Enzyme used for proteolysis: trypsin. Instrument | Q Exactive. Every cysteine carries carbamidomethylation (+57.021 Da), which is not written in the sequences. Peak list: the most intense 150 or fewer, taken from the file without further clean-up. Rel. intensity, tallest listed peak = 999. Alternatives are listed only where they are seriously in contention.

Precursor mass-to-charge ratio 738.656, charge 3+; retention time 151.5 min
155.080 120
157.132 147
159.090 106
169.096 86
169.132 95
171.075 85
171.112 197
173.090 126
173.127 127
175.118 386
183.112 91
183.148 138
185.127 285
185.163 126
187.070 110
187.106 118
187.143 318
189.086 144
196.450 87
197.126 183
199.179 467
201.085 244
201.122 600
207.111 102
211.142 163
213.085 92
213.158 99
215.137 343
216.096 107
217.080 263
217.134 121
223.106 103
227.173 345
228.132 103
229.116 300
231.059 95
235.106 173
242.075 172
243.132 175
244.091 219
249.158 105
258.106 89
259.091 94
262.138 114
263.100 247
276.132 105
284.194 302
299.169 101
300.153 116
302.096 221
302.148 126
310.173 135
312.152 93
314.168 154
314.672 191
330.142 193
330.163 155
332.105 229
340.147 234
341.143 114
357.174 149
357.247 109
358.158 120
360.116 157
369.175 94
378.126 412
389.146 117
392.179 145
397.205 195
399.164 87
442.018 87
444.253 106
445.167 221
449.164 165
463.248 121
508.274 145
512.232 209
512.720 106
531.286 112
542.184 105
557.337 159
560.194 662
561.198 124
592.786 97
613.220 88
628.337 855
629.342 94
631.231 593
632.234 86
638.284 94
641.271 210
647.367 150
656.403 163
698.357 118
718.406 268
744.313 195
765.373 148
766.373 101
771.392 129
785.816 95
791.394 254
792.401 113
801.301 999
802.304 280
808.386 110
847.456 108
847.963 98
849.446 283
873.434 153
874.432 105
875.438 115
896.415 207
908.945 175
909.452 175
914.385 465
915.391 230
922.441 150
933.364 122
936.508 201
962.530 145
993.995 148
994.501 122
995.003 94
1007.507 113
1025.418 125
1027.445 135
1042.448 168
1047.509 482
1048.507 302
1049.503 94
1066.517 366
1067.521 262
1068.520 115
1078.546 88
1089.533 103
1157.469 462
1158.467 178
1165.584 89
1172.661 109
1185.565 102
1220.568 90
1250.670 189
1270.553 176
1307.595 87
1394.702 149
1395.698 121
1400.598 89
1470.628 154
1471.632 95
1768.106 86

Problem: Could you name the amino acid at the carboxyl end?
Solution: Lysine, K.

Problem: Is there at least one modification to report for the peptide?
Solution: Yes, this peptide has cyclisation to pyroglutamate on the N-terminus.

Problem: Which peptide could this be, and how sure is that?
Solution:
  (pyro)-QAFDDAIAELDQLCEDSYK (almost certain)

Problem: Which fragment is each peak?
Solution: y6+ (801.301) | b5+ (560.194) | b6+ (631.231) | y7+ (914.385) | y9+ (1157.469) | internal FDD (378.126) | y6+ 13C (802.304) | internal ELD-H2O (340.147) | y7+ 13C (915.391) | internal EDS (332.105) | internal DDA (302.096) | b4+ (445.167) | y5+ (641.271) | y4+ (512.232) | b7+ (744.313) | y3+ (397.205) | b3+ (330.142) | y9+ 13C (1158.467) | y10+ (1270.553) | y8+ (1042.448) | internal AFDD (449.164) | y12+ (1470.628) | internal IAE (314.168) | internal LDQ (357.174) | y2+ (310.173) | a3+ (302.148) | y8-NH3+ (1025.418) | b5+ 13C (561.198) | a2+ (155.080) | internal ELD (358.158) | internal DAI (300.153) | y8-H2O++ (512.720) | b5-H2O+ (542.184) | y12+ 13C (1471.632) | b6-H2O+ (613.220) | b6+ 13C (632.234)

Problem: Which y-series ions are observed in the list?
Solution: y2, y3, y4, y5, y6, y7, y8, y9, y10 and y12.

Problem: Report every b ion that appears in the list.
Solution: b3, b4, b5, b6 and b7.

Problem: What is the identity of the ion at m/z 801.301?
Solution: The peak at m/z 801.301 is the ion y6+, which here means the last 6 residues (CEDSYK), charge 1+.

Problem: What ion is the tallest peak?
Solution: m/z 801.301 is y6+: the last 6 residues (CEDSYK), charge 1+.